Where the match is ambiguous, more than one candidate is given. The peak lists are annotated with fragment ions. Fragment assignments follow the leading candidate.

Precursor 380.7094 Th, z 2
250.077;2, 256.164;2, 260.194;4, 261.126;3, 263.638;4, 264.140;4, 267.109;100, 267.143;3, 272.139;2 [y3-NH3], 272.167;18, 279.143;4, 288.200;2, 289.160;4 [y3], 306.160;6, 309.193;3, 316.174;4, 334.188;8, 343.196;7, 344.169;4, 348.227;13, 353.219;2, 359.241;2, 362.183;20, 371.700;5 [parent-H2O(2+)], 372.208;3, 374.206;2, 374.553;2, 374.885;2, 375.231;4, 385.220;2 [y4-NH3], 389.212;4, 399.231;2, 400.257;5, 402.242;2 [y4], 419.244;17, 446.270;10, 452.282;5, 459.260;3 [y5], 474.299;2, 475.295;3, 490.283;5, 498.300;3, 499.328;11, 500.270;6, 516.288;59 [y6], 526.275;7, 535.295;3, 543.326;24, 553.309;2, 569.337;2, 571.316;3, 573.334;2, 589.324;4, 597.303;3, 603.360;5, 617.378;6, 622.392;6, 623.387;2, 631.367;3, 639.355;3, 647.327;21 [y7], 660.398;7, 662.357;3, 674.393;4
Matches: {"LMGGIGGR": "99%"}
PTMs: none
Precursor mass error: -2.5 ppm
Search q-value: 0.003
Protein's organism: Myxococcus xanthus

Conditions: Sample from Myxococcus xanthus DK 1622. Sample conditions: strain: DK1622 background; material: cells. Peptides were produced with trypsin as the protease. These are HCD spectra acquired on Orbitrap Exploris 480.